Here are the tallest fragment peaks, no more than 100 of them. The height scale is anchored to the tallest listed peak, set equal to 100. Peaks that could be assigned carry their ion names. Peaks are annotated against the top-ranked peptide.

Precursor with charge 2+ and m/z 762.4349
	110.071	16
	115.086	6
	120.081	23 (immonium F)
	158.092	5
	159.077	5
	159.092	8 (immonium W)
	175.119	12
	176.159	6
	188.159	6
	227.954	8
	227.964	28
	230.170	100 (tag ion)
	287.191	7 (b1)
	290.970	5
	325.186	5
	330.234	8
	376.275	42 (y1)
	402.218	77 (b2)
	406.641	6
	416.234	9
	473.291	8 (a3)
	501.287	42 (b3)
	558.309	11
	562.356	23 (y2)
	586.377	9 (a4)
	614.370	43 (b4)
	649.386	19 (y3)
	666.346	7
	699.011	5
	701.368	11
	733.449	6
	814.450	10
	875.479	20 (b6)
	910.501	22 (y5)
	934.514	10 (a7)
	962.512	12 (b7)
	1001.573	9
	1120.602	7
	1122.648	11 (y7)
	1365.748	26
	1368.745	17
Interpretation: (tmt)-GDVLFNSWK(tmt) [0.99]
Mods: a TMT 6/10/11-plex tag on the N-terminus and a TMT 6/10/11-plex tag on K9 | Molecular formula: C66[13C]8H112N14[15N]2O18 | Calculated mass: 1522.8550 Da | Precursor error: +0.2 ppm | Bonds covered: 7 of 8 | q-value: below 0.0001

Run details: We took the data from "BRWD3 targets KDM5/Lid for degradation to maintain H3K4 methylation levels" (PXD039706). Sample species: Drosophila melanogaster. Sample details: material: embryos; time: 18-24 h after egg laying; extract: anti-HA immunoprecipitation; mixed conditions: BRWD3-HA IP and Oregon-R control IP, 3 replicates each. enzyme=trypsin. How were the spectra acquired? On Orbitrap Fusion, using HCD.